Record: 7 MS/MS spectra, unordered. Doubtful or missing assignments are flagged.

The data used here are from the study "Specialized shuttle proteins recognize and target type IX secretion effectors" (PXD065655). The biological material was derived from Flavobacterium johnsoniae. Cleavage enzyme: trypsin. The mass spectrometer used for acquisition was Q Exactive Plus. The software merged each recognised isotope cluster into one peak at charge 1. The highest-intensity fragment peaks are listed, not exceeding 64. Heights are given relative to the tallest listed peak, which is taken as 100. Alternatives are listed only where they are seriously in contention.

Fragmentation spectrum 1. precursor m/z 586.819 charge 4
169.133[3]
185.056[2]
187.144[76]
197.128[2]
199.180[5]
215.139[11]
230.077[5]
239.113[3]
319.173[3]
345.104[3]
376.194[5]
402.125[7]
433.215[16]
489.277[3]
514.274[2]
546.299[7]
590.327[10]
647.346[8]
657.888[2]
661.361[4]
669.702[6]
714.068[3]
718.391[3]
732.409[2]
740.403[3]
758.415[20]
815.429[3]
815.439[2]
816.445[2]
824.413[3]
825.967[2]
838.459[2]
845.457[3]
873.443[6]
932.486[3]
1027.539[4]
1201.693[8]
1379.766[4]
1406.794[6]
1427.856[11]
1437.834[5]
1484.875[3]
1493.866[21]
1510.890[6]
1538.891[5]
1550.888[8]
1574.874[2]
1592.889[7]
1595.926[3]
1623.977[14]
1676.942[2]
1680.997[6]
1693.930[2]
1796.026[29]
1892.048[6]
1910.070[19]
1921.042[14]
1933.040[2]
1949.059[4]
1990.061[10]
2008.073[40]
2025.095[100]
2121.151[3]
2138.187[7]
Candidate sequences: no reliable match
Neutral mass: 2343.247 Da

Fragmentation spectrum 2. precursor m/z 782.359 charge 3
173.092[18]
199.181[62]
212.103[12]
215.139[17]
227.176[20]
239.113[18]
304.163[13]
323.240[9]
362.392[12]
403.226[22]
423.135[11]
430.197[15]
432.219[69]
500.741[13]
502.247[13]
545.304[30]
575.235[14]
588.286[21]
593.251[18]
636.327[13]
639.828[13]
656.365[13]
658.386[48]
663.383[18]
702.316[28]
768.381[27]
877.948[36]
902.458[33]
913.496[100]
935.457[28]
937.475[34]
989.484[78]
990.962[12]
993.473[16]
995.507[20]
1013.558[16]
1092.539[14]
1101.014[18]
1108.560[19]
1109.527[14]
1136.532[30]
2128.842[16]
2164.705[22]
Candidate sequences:
#1 ATYDAAIAENTSM[+15.9949]SDELIQER via the M+1 peak (likely, 80%)
#2 ATYDAAIAEN[+0.9840]TSM[+15.9949]SDELIQER (unlikely, 10%)
Neutral mass: 2344.055 Da (M+1 peak)
Identified fragments, assuming the first: 173.092 = b(2); 304.163 = y(2); 432.219 = y(3); 545.304 = y(4); 593.251 = b(6); 658.386 = y(5); 902.458 = y(7); 989.484 = y(8); 1136.532 = y(9)

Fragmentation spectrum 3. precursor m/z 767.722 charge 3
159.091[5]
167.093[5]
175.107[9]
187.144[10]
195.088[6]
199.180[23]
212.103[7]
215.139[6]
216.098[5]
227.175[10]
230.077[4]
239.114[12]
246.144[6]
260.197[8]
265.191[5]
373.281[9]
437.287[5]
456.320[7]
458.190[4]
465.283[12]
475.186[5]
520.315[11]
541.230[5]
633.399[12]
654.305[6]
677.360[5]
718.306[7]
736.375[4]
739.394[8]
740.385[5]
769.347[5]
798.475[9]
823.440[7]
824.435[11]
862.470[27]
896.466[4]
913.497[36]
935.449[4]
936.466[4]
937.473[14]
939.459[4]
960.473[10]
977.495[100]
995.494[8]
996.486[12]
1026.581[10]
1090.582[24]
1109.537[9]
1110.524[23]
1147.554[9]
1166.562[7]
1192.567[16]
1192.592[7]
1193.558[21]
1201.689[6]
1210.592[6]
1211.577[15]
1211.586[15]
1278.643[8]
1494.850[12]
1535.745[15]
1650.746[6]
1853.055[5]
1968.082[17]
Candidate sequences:
#1 IITHPN[+0.9840]FN[+0.9840]GNTLDNDIM[+15.9949]LIK (probable, 95%)
Neutral mass: 2300.144 Da
Order not shown by the fragments: T3-H4, P5-N6, N14-D15, I19-K20
Identified fragments: 187.144 = y(3)++; 199.180 = a(2); 215.139 = int(IT); 216.098 = int(NT); 227.175 = b(2); 230.077 = int(DN); 239.114 = int(TH); 260.197 = y(2); 373.281 = y(3); 437.287 = a(4); 456.320 = y(4)-CH4SO; 458.190 = int(LDND); 465.283 = b(4); 475.186 = int(PN[+0.9840]FN[+0.9840]); 520.315 = y(4); 633.399 = y(5); 677.360 = b(6); 798.475 = y(7)-CH4SO; 824.435 = b(7); 862.470 = y(7); 913.497 = y(8)-CH4SO; 939.459 = b(8); 960.473 = y(8)-NH3; 977.495 = y(8); 996.486 = b(9); 1026.581 = y(9)-CH4SO; 1090.582 = y(9); 1110.524 = b(10); 1193.558 = b(11)-H2O; 1211.577 = b(11); 1650.746 = b(15)-H2O

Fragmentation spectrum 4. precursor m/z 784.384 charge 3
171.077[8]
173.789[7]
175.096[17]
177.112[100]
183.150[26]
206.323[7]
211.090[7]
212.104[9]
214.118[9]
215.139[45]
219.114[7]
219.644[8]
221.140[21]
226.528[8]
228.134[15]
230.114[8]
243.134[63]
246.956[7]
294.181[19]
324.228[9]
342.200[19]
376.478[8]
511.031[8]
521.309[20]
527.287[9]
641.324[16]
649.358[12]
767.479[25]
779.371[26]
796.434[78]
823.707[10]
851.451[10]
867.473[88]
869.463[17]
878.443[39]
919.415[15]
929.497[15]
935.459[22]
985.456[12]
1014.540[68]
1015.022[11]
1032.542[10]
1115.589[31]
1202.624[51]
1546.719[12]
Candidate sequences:
#1 LEVNANYDTQSTFAFQNLFK via the M+1 peak (confident, 98%)
Neutral mass: 2350.130 Da (M+1 peak)
Order not shown by the fragments: L1-E2, N4-A5, Y7-D8, T9-Q10, F15-Q16, N17-L18, F19-K20
Identified fragments: 212.104 = int(TQ-H2O); 214.118 = int(VN); 215.139 = a(2); 219.114 = int(FA); 228.134 = int(NL); 230.114 = int(TQ); 243.134 = b(2); 294.181 = y(2); 342.200 = b(3); 521.309 = y(4); 527.287 = b(5); 641.324 = b(6); 796.434 = y(6); 867.473 = y(7); 919.415 = b(8); 1014.540 = y(8); 1115.589 = y(9); 1202.624 = y(10)

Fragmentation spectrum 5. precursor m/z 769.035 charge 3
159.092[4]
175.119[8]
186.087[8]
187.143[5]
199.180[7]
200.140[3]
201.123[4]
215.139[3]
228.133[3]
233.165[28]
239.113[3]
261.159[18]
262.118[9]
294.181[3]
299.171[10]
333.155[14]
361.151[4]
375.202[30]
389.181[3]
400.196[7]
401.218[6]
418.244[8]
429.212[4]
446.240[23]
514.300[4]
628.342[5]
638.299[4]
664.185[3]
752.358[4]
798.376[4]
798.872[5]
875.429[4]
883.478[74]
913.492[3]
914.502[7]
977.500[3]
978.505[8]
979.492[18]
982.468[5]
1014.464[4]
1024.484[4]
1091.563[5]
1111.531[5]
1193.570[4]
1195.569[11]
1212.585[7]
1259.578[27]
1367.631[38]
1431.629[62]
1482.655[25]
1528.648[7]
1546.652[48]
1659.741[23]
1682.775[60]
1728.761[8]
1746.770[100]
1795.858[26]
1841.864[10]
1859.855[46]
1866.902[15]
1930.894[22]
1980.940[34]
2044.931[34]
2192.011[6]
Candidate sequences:
#1 IFNAISLN[+0.9840]GDNM[+15.9949]N[+0.9840]ERFYIR (probable, 90%)
#2 IFNAISLN[+0.9840]GDN[+0.9840]M[+15.9949]NERFYIR (unlikely, 5%)
Neutral mass: 2304.083 Da
Order not shown by the fragments: G9-D10, N11-N13, E14-I18
Identified fragments, assuming the first: 175.119 = y(1); 186.087 = int(NA); 201.123 = int(IS); 233.165 = a(2); 261.159 = b(2); 262.118 = int(FN); 299.171 = int(NAI); 333.155 = int(FNA); 375.202 = b(3); 418.244 = a(4); 429.212 = b(4)-NH3; 446.240 = b(4); 628.342 = b(6)-H2O; 883.478 = y(6); 1014.464 = y(17)-NH3++; 1259.578 = y(9); 1367.631 = y(11)-CH4SO; 1431.629 = y(11); 1482.655 = y(12)-CH4SO; 1528.648 = y(12)-H2O; 1546.652 = y(12); 1659.741 = y(13); 1682.775 = y(14)-CH4SO; 1728.761 = y(14)-H2O; 1746.770 = y(14); 1795.858 = y(15)-CH4SO; 1859.855 = y(15); 1866.902 = y(16)-CH4SO; 1930.894 = y(16); 1980.940 = y(17)-CH4SO; 2044.931 = y(17); 2192.011 = y(18)

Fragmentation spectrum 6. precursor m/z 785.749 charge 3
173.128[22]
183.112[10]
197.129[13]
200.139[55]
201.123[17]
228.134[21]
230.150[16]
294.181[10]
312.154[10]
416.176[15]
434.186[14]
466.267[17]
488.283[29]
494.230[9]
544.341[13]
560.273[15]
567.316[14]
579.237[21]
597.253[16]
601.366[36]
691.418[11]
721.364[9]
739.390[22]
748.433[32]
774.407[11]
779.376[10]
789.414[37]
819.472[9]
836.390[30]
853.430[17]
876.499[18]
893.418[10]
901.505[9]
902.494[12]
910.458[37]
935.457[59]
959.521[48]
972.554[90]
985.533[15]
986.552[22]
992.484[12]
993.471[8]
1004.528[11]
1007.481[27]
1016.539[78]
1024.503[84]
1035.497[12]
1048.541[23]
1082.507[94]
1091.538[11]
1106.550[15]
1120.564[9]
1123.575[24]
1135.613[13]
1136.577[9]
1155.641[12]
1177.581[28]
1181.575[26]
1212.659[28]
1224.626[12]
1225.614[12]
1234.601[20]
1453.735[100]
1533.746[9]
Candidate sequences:
#1 M[+15.9949]SIITLTTDYGLKDHFVGSLK (unlikely, 25%)
#2 LYKRFYYPTMTAFGVLQTR (unlikely, 20%)
Neutral mass: 2354.225 Da
Identified fragments, assuming the first: 853.430 = b(15)++; 992.484 = b(9); 1004.528 = y(18)++; 1453.735 = b(13)

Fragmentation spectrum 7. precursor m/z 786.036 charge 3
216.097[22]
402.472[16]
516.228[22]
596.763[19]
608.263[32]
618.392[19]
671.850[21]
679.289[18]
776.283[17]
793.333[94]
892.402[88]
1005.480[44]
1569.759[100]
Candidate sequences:
#1 TNTNTNTNTSTTVIVNSDNDTK via the M+1 peak (possible, 45%)
#2 TNTN[+0.9840]TNTNTSTTVIVNSDNDTK (unlikely, 5%)
Neutral mass: 2355.086 Da (M+1 peak)
Identified fragments, assuming the first: 216.097 = b(2); 679.289 = y(6); 793.333 = y(7); 892.402 = y(8); 1005.480 = y(9)